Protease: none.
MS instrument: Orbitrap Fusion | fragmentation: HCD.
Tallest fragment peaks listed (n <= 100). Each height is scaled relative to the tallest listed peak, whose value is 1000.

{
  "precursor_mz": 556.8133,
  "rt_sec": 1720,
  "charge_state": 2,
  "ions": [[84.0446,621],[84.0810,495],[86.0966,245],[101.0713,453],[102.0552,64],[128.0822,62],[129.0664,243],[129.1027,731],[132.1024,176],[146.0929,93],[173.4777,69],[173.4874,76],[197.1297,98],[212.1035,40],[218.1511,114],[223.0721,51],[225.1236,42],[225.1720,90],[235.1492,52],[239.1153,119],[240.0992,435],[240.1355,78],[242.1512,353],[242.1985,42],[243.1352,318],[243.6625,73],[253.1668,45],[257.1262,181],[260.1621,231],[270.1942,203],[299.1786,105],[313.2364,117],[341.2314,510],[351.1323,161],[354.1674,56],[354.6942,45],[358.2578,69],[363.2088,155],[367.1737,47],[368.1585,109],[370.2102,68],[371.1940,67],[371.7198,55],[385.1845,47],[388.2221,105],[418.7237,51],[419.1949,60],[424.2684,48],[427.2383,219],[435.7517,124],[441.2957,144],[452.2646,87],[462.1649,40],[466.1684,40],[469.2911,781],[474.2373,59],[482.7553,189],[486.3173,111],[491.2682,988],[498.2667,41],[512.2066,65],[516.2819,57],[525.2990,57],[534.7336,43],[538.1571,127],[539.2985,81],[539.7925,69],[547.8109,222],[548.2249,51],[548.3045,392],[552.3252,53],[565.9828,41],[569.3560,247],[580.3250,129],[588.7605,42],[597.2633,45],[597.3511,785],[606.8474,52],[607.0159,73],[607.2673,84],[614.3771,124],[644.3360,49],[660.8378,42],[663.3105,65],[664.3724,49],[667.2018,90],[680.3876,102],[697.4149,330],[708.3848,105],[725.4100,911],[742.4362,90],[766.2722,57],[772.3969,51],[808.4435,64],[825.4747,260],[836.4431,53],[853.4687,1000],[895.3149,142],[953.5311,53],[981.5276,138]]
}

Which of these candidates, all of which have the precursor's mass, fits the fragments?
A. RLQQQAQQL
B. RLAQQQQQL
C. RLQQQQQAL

B, namely RLAQQQQQL. Series b and y, matched ions: 10 for A, 18 for B and 4 for C.

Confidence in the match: secure, 99%
Identified fragments: 132.1024: y1+, 260.1621: y2+, 388.2221: y3+, 516.2819: y4+, 644.3360: y5+, 772.3969: y6+, 270.1942: b2+, 341.2314: b3+, 469.2911: b4+, 235.1492: b4++, 597.3511: b5+, 299.1786: b5++, 725.4100: b6+, 363.2088: b6++, 853.4687: b7+, 427.2383: b7++, 981.5276: b8+, 491.2682: b8++, 242.1512: y2-H2O+, 243.1352: y2-NH3+, 370.2102: y3-H2O+, 371.1940: y3-NH3+, 498.2667: y4-H2O+, 253.1668: b2-NH3+, 452.2646: b4-NH3+, 580.3250: b5-NH3+, 708.3848: b6-NH3+, 354.6942: b6-NH3++, 836.4431: b7-NH3+, 418.7237: b7-NH3++, 482.7553: b8-NH3++, 242.1985: a2+, 313.2364: a3+, 441.2957: a4+, 569.3560: a5+, 697.4149: a6+, 825.4747: a7+, 953.5311: a8+, 547.8109: precursor-H2O++, 548.3045: precursor-NH3++, 257.1262: internal-QQ, 385.1845: internal-QQQ, 84.0446: Imm-Q-NH3, 86.0966: Imm-L/I, 101.0713: Imm-Q